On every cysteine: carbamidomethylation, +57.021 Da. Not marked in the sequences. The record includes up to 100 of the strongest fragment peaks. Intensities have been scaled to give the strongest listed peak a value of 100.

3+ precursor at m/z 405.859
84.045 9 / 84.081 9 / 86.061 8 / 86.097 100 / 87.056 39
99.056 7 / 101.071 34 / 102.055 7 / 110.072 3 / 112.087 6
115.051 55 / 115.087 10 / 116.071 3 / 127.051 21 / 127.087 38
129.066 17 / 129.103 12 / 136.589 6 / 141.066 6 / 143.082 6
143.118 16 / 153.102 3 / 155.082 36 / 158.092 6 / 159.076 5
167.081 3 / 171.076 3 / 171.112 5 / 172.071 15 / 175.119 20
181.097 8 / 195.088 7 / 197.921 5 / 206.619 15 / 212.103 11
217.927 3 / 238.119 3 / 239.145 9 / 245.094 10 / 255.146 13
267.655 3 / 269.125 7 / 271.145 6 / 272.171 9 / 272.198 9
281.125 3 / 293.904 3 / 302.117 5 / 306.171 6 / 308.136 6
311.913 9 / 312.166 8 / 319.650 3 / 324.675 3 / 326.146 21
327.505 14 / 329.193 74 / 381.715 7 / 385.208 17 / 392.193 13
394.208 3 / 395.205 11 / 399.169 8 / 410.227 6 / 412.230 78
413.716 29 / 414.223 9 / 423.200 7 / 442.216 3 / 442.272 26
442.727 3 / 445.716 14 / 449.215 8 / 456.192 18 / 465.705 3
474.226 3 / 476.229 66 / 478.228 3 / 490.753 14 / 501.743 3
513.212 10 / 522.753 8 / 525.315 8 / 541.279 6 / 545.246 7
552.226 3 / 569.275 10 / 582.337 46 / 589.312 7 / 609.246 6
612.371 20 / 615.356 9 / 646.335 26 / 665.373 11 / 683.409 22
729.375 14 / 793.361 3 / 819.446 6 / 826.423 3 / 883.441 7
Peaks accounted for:
- 175.119: y1
- 272.171: y2
- 136.589: y2^2
- 329.193: y3
- 476.229: y4
- 589.312: y5
- 646.335: y6
- 793.361: y7
- 445.716: y8^2
- 474.226: y9^2
- 522.753: y10^2
- 115.051: b2
- 172.071: b3
- 269.125: b4
- 326.146: b5
- 423.200: b6
- 158.092: y1-NH3
- 255.146: y2-NH3
- 312.166: y3-NH3
- 412.230: y4-CH4SO
- 525.315: y5-CH4SO
- 582.337: y6-CH4SO
- 729.375: y7-CH4SO
- 826.423: y8-CH4SO
- 413.716: y8-CH4SO^2
- 883.441: y9-CH4SO
- 490.753: y10-CH4SO^2
- 308.136: b5-H2O
- 552.226: b7-H2O
- 609.246: b8-H2O
- 87.056: a2
- 395.205: a6
- 212.103: internal GGP
- 302.117: internal GPM[Oxidation]
- 399.169: internal PGPM[Oxidation]
- 456.192: internal PGPM[Oxidation]G
- 569.275: internal PGPM[Oxidation]GL
- 86.097: Imm-L/I
- 112.087: Imm-R-NH3
- 414.223: y8-CH4SO^2 M+1
Likeliest peptide: GGGPGPM[Oxidation]GLM[Oxidation]GPR
Certainty: 99%
Mods: oxidation on M7 and oxidation on M10
Backbone bonds with an ion: 11 of 12

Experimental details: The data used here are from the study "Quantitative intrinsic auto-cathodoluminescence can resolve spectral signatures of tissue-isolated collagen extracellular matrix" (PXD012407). The mass spectrometer was Q Exactive.